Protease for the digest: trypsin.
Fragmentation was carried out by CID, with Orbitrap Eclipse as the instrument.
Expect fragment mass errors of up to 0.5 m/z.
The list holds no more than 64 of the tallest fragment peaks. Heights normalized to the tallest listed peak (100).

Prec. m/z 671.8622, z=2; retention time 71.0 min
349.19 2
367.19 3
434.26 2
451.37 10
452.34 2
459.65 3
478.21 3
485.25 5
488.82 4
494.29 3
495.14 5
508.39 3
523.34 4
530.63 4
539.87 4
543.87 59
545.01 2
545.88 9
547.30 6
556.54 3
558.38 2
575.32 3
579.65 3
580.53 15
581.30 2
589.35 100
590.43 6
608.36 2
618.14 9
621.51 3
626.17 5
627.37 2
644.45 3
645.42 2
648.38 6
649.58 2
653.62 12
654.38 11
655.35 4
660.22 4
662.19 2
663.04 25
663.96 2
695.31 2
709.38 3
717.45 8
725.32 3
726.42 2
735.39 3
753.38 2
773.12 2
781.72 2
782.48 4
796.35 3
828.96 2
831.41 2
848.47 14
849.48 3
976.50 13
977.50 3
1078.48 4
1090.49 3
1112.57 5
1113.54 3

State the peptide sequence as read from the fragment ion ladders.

The precursor sits at m/z 671.8622 with charge 2+, so the neutral mass is 1341.710 Da.

Beginning at water plus a proton (19.018), read the y ions from the C-terminus:
y ion 367.19: +348.17 = an open gap
y ion 495.14: +127.95 = Q
y ion 608.36: +113.22 = L/I
y ion 695.31: +86.95 = S
y ion 796.35: +101.04 = T
Delta (MH+ - last y): 546.37 = perhaps E + L/I, or N + Q, after taking off the terminal +304.21 (order unknown)

With a proton (1.007) as the starting point, the b ladder from the N-terminus reads:
b1 434.26: +433.25 = E with the terminal +304.21
b2 547.30: +113.04 = L/I
b3 648.38: +101.08 = T
b4 735.39: +87.01 = S
b5 848.47: +113.08 = L/I
b6 976.50: +128.03 = Q
b7 1090.49: +113.99 = N
From the final b ion to the full peptide (MH+, water subtracted): 234.22 = perhaps A + Y, or F + S, or H + P, or M(+15.99) + S (order unknown)

These steps get as far as (tmtpro)-ELTSLQN[gap 234.22], leaving the gaps open. Mass does not tell L from I, so L stands for either.

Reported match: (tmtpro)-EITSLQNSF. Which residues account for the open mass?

234.22 Da is SF, whose residues add up to 234.100.
Peptide mass: 1341.710 Da (calculated).

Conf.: 99%
Peak assignments: 663.04 precursor-18^2+ | 848.47 b5 | 976.50 b6 | 717.45 b4-18 | 648.38 b3 | 547.30 b2 | 495.14 y4 | 735.39 b4 | 977.50 b6 13C | 478.21 y4-17 | 1090.49 b7 | 367.19 y3 | 796.35 y7 | 849.48 b5 13C | 608.36 y5 | 695.31 y6 | 434.26 b1 | 349.19 y3-18